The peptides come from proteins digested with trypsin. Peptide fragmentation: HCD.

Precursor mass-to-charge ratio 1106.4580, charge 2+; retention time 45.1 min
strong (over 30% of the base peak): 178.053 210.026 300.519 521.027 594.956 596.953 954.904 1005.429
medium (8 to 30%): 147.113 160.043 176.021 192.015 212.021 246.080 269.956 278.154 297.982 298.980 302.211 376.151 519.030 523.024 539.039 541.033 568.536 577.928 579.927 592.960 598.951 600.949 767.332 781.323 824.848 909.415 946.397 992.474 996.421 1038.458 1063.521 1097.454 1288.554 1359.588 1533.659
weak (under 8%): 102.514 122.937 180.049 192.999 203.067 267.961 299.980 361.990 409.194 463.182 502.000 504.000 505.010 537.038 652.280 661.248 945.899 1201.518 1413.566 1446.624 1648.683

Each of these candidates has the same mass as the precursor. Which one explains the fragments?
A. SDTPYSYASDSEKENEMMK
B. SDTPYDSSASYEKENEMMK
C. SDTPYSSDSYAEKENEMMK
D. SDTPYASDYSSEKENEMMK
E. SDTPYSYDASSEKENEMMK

(B)
Totals of matched b and y ions: 12 for A, 18 for B, 13 for C, 12 for D and 12 for E.

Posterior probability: 99%
Explained peaks: 954.904 y16++, 1005.429 y17++, 376.151 internal PYD, 1533.659 y13+, 1097.454 precursor-H2O++, 1288.554 y10+, 278.154 y2+, 1038.458 y8+, 996.421 y17-H2O++, 824.848 y14++, 781.323 y6+, 1359.588 y11+, 767.332 y13++, 147.113 y1+, 946.397 y16-NH3++, 909.415 y7+, 1201.518 y9+, 409.194 y3+, 1648.683 y14+, 661.248 b6-H2O+, 945.899 y16-H2O++, 1446.624 y12+, 203.067 b2+, 652.280 y5+, 463.182 internal PYDS